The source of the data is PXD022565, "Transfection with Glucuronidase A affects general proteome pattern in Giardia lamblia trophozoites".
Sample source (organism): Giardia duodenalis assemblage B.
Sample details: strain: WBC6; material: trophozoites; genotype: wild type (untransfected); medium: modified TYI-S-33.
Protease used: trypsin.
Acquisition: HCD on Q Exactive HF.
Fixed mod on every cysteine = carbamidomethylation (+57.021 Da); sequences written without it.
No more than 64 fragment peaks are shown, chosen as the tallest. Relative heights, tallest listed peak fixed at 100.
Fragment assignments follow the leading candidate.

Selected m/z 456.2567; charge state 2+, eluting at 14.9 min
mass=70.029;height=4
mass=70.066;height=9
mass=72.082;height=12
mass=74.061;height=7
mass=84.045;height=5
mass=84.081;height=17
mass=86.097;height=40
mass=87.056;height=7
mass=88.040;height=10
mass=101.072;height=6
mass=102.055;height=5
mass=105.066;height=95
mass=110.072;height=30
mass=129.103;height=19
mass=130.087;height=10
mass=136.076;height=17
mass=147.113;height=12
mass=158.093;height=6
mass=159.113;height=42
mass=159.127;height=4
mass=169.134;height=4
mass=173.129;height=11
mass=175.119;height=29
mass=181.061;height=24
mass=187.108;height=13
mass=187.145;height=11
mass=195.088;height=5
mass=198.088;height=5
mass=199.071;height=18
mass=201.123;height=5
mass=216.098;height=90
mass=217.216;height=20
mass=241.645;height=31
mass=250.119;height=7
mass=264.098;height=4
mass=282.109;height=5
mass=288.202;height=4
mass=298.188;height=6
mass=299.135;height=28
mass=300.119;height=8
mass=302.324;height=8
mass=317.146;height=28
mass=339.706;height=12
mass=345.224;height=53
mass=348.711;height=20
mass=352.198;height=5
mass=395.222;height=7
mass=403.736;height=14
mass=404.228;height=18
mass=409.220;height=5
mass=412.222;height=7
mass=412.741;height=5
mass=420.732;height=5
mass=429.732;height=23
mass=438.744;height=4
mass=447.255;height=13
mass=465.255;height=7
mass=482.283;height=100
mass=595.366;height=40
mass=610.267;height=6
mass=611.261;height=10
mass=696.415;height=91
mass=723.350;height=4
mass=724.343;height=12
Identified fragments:
175.119,y1
288.202,y2
345.224,y3
482.283,y4
241.645,y4++
595.366,y5
298.188,y5++
696.415,y6
348.711,y6++
412.741,y7++
216.098,b2
317.146,b3
158.093,y1-NH3
465.255,y4-NH3
339.706,y6-H2O++
403.736,y7-H2O++
404.228,y7-NH3++
198.088,b2-H2O
199.071,b2-NH3
299.135,b3-H2O
300.119,b3-NH3
412.222,b4-H2O
447.255,p-H2O++
195.088,internal HG
352.198,internal TIH
409.220,internal TIHG
74.061,immonium T
84.045,immonium Q-NH3
86.097,immonium L/I
101.072,immonium Q
110.072,immonium H
Putative peptide: SQTIHGLR (confidence 99%)
Taxon: Giardia duodenalis; Neutral mass: 910.499 Da